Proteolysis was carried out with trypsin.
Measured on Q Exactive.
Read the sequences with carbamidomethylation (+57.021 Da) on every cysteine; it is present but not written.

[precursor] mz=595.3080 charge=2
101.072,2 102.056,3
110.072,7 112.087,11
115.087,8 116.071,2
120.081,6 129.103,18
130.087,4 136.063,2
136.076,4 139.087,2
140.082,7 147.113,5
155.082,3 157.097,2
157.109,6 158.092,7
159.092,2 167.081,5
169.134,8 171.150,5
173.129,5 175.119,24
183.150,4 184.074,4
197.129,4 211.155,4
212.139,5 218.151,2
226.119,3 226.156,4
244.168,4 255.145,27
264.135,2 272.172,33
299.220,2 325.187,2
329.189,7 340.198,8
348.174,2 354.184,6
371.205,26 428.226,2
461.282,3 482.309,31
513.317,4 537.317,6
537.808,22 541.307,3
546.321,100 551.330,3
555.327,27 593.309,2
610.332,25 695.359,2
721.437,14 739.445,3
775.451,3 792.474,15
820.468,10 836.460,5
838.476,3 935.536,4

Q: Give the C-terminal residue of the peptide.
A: R (arginine).

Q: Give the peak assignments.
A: {"175.119": "y1", "272.172": "y2", "482.309": "y4", "371.205": "b3", "428.226": "b4", "541.307": "b5", "157.109": "y1-H2O", "158.092": "y1-NH3", "255.145": "y2-NH3", "551.330": "y5-H3PO4", "721.437": "y7-H3PO4", "836.460": "y8-H3PO4", "935.536": "y9-H3PO4", "610.332": "b6-H3PO4", "820.468": "b8-H3PO4", "513.317": "a5", "546.321": "p-H3PO4 2+", "112.087": "immonium R-NH3"}

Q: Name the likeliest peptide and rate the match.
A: RVDGLS[+79.9663]PLPR 0.99